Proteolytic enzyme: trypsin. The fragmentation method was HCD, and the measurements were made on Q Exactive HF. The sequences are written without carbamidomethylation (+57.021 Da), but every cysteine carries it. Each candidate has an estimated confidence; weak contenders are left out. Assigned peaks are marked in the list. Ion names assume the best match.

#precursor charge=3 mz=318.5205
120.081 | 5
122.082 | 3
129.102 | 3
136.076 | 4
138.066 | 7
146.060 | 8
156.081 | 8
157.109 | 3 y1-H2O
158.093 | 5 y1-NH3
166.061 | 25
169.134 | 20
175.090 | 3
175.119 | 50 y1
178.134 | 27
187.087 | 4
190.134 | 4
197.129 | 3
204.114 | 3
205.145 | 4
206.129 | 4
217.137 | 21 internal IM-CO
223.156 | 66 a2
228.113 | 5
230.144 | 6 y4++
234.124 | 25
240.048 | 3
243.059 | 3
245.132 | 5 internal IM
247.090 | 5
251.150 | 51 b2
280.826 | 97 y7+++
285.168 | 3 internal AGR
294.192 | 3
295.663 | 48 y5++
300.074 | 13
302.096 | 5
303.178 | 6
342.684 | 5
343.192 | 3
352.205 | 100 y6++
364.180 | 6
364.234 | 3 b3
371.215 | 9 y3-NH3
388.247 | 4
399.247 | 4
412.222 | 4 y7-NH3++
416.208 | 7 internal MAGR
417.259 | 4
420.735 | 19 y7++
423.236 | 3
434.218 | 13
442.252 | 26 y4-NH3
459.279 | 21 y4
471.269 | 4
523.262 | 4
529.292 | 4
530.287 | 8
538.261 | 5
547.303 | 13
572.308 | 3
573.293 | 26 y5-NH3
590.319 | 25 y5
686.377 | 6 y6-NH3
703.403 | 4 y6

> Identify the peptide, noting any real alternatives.
LHIMAGRR
Probability correct: 99%